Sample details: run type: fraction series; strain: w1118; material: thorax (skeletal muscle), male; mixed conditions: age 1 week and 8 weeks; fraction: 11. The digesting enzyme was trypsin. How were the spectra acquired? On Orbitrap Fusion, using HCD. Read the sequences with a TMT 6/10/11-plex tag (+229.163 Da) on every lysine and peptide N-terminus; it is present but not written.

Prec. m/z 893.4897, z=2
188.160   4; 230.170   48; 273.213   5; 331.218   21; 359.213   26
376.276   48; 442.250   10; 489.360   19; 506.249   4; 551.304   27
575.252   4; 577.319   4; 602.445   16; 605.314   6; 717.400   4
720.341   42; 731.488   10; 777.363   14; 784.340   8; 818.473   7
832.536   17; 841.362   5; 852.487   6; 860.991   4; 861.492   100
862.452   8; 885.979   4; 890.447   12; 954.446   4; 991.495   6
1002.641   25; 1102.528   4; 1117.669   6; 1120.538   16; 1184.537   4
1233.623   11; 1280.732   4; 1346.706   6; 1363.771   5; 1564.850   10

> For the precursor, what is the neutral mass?
That works out to 1784.965 Da: (m/z − 1.00728) × 2.

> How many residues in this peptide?
11 residues.

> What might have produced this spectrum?
EM(+15.99)YDGITELIK
Certainty: high, 99%

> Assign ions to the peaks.
intact tag 230.170
a1 331.218
b1 359.213
y1 376.276
b2-CH4SO 442.250
y2 489.360
b2 506.249
y3 602.445
b3-CH4SO 605.314
b4-CH4SO 720.341
y4 731.488
b5-CH4SO 777.363
b4 784.340
y5 832.536
b5 841.362
parent-CH4SO++ 861.492
b6-CH4SO 890.447
b6 954.446
b7-CH4SO 991.495
y7 1002.641
y8 1117.669
b8-CH4SO 1120.538
b8 1184.537
b9-CH4SO 1233.623
y9 1280.732
b10-CH4SO 1346.706
y10-CH4SO 1363.771